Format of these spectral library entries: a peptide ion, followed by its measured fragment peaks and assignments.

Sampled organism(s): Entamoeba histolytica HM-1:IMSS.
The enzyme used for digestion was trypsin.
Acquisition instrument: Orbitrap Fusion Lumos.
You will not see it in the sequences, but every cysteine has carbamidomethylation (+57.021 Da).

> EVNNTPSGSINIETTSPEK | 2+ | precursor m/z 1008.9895
183.11 5
201.12 8 a(2)
211.11 5 b(2)-H2O
216.10 9 NT internal
229.09 17 NN internal
229.12 5 b(2)
312.13 3 NNT-H2O internal
313.11 5
325.15 7 b(3)-H2O
330.14 12 NNT internal
343.16 6 b(3)
373.21 10 y(3)
439.20 4 b(4)-H2O
457.21 4 b(4)
460.24 7 y(4)
478.19 3
513.23 3
522.23 4
523.22 5
540.24 16 b(5)-H2O
558.25 11 b(5)
561.29 5 y(5)
662.34 11 y(6)
730.36 9 y(14)++
771.89 4 y(15)-H2O++
780.89 4 y(15)++
791.38 10 y(7)
904.47 5 y(8)
1000.49 4 p-NH3++
1018.50 12 y(9)
1069.53 5
1131.59 7 y(10)
1172.59 3
1218.63 4 y(11)
1275.64 10 y(12)
1362.67 9 y(13)
1441.72 7 y(14)-H2O
1459.73 100 y(14)
1560.78 7 y(15)
1674.82 4 y(16)
Probability correct: 0.99

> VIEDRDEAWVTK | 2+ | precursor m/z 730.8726
159.09 58 immonium W
185.16 30 a(2)
201.12 10 VT internal
213.16 9 b(2)
229.12 9
230.15 19 y(2)-H2O
242.15 5
244.21 9
248.16 98 y(2)
276.16 5
300.20 6
342.20 21 b(3)
347.23 20 y(3)
389.24 11
455.29 7
502.76 10 y(8)++
533.31 7 y(4)
543.76 14
557.76 8 b(9)++
560.27 11 y(9)++
604.35 5 y(5)
657.82 5 b(11)++
681.34 4 y(11)++
721.87 13 p-H2O++
728.36 10 b(6)
857.40 19 b(7)
902.36 6
928.44 68 b(8)
1084.53 12
1086.52 28 a(9)
1114.52 100 b(9)
1185.59 51 a(10)
1213.58 71 b(10)
1231.57 6 y(10)-NH3
1248.58 11 y(10)
1270.61 9
1286.64 8 a(11)
1296.62 6 b(11)-H2O
1314.63 18 b(11)
1332.65 6
Probability correct: 0.99

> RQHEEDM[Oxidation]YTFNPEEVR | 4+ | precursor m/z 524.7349
175.12 30 y(1)
203.12 26
229.10 15
233.17 33
244.21 53
260.14 16
267.12 64
274.19 25 y(2)
295.11 25
300.20 27
304.16 20
315.17 50 y(5)++
366.15 18
398.17 49 b(6)++
402.83 15 b(9)+++
403.23 21 y(3)
407.23 42
471.69 100 b(7)++
488.31 20
493.24 68
514.26 18 y(4)-H2O
521.27 19
532.27 27 y(4)
534.31 17
539.22 20
553.22 22 b(8)++
562.74 16
579.26 22
594.74 44 b(9)-H2O++
629.33 79 y(5)
684.33 42
730.79 20
755.37 71
760.38 19
763.42 15
790.39 68
902.44 24
912.43 35
937.46 40
942.37 15 b(7)
Probability correct: 0.99

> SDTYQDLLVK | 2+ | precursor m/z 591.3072
129.10 39 y(1)-H2O
130.09 34 y(1)-NH3
131.08 12
132.10 14
136.08 100 immonium Y
147.11 67 y(1)
157.06 56
175.07 50 a(2)
175.12 18
187.14 14
203.07 86 b(2)
229.12 15 DL internal
237.12 57
244.09 12 QD internal
244.21 25
245.19 12
246.18 33 y(2)
286.10 28 b(3)-H2O
304.11 35 b(3)
342.20 16 DLL internal
357.18 20 QDL internal
359.27 20 y(3)
407.16 15 YQD internal
421.17 14
470.26 14 QDLL internal
472.35 23 y(4)
512.23 13
530.30 16
587.38 36 y(5)
645.33 20
698.41 27 y(6)-NH3
715.43 82 y(6)
716.36 39
765.37 12
836.41 16
878.50 63 y(7)
879.51 29
919.44 42
937.45 25
979.54 30 y(8)
Probability correct: 0.99

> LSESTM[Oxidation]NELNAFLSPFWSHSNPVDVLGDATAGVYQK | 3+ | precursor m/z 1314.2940
275.17 23 y(2)
292.13 21 YQ internal
312.16 28 b(3)-H2O
438.23 77 y(3)
594.32 77 y(5)
665.36 38 y(6)
766.41 45 y(7)
837.44 50 y(8)
856.38 21
890.35 19 b(8)-H2O
908.37 34 b(8)
936.47 23
1009.49 100 y(10)
1073.03 20
1122.57 64 y(11)
1194.58 77 y(22)++
1206.53 35 b(11)
1221.65 58 y(12)
1222.64 23
1238.10 56 y(23)++
1254.56 20
1294.64 37 y(24)++
1336.67 38 y(13)
1353.61 36 b(12)
1368.18 27 y(25)++
1368.67 52 y(25)++ 13C
1403.69 24 y(26)++
1452.71 19
1460.72 20 y(27)++
1517.75 43
1532.80 81 y(15)
1534.78 24
1582.28 19
1639.30 25
1646.82 25 y(16)
1647.85 35
1733.86 44 y(17)
1870.93 24 y(18)
1957.95 29 y(19)
2390.16 21
Probability correct: 0.99